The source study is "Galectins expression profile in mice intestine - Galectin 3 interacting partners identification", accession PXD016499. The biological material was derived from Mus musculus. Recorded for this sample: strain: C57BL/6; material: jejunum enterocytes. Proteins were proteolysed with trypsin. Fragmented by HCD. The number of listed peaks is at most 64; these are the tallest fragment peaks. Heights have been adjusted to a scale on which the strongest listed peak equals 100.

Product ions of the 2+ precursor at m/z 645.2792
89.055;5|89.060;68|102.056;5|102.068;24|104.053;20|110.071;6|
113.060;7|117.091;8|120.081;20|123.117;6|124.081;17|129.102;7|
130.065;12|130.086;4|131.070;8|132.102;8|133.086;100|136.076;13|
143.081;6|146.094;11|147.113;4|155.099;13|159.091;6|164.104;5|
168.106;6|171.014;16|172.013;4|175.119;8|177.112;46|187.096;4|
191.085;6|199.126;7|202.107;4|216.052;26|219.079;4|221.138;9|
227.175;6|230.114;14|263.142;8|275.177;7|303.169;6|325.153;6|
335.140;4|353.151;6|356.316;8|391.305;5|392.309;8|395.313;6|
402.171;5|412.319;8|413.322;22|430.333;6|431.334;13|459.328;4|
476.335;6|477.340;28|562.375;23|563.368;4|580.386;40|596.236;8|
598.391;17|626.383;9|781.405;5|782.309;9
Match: [Acetyl]-YFENWSASMI (low, 40%)
Fragment assignments:
104.053	Imm-M
120.081	Imm-F
136.076	Imm-Y
782.309	b(5)
132.102	y(1)
263.142	y(2)
596.236	b(4)
353.151	b(2)
325.153	a(2)
159.091	Imm-W
102.056	Imm-E
335.140	b(2)-18